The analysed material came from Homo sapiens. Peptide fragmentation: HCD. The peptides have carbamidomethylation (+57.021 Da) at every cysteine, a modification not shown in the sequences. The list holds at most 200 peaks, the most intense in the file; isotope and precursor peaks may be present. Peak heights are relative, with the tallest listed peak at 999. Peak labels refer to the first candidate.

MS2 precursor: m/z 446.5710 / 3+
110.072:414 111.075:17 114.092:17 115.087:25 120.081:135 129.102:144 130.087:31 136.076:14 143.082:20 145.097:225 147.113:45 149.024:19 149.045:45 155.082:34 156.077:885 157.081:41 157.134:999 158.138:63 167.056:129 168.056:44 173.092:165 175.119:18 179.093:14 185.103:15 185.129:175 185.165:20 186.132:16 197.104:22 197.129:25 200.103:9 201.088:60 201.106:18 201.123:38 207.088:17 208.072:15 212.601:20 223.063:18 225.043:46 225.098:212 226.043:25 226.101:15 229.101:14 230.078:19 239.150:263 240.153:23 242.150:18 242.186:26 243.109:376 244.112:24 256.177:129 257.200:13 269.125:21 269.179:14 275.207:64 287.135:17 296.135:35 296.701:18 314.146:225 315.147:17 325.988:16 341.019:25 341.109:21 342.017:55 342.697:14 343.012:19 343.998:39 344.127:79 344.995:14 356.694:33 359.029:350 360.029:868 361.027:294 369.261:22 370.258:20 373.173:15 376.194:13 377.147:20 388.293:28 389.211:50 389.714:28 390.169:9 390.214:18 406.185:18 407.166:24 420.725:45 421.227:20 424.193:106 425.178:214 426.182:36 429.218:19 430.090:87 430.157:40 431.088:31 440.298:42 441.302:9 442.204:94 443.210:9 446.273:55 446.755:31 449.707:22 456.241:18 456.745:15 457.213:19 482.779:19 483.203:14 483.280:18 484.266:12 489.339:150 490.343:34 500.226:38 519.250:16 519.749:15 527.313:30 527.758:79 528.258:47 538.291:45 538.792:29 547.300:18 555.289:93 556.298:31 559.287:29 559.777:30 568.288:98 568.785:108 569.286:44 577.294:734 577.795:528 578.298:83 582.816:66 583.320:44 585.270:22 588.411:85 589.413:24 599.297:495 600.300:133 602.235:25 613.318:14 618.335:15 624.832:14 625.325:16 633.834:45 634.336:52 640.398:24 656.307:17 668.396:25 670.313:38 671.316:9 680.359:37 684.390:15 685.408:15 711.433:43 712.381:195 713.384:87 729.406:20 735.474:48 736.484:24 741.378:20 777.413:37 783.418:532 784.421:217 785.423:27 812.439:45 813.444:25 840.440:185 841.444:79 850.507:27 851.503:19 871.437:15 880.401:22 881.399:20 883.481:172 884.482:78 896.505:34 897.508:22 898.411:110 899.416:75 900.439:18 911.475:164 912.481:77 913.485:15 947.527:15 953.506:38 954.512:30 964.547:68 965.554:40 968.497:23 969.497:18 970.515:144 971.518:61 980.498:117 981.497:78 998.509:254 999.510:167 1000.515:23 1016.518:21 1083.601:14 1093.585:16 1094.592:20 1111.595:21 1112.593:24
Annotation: 156.077 [y1 +H]; 243.109 [y2 +S]; 314.146 [y3 +A]; 442.204 [y4 +Q]; 555.289 [y5 +I]; 670.313 [y6 +D]; 898.411 [y8 +PM]; 449.707 [y8++]; 527.758 [y9++ +R]; 577.294 [y10++ +V]; 633.834 [y11++ +I]; 185.129 [b2 +AI]; 440.298 [b4 +VR]; 269.179 [b5++ +P]; 668.396 [b6 +M]; 783.418 [b7 +D]; 896.505 [b8 +I]; 225.098 [y2-H2O]; 296.135 [y3-H2O]; 424.193 [y4-H2O]; 425.178 [y4-NH3]; 212.601 [y4-H2O++]; 880.401 [y8-H2O]; 519.250 [y9-NH3++]; 568.288 [y10-H2O++]; 568.785 [y10-NH3++]; 624.832 [y11-H2O++]; 625.325 [y11-NH3++]; 582.816 [b11-H2O++]; 157.134 [a2]; 640.398 [a6]; 200.103 [internal-QA]; 201.106 [internal-PM-CO]; 229.101 [internal-PM]; 242.150 [internal-IQ]; 256.177 [internal-VR]; 269.125 [internal-QAS-H2O]; 287.135 [internal-QAS]; 344.127 [internal-PMD]; 369.261 [internal-IVR]; 457.213 [internal-PMDI]; 484.266 [internal-VRPM]; 500.226 [internal-RPMD]; 585.270 [internal-PMDIQ]; 656.307 [internal-PMDIQA]; 110.072 [immonium H]; 111.075 [immonium H 13C]; 157.081 [y1 13C]; 158.138 [a2 13C]; 186.132 [b2 13C]; 226.101 [y2-H2O 13C]; 244.112 [y2 13C]; 315.147 [y3 13C]; 426.182 [y4-NH3 13C]; 441.302 [b4 13C]; 443.210 [y4 13C]; 519.749 [y9-NH3++ 13C]; 528.258 [y9++ 13C]; 569.286 [y10-NH3++ 13C]; 577.795 [y10++ 13C]; 578.298 [y10++ 13C2]; 583.320 [b11-H2O++ 13C]; 634.336 [y11++ 13C]; 671.316 [y6 13C]; 784.421 [b7 13C]; 785.423 [b7 13C2]; 881.399 [y8-H2O 13C]; 897.508 [b8 13C]; 899.416 [y8 13C]
Call: AIVRPMDIQASH (prob. 0.99)
Chemical formula: C57H96N18O17S; Calculated monoisotopic mass: 1336.6922 Da; Share of listed intensity explained: 49%; Protein: Gastrin-releasing peptide receptor (GRPR, P30550); Protein positions: 141-152; Precursor neutral mass: 1336.691 Da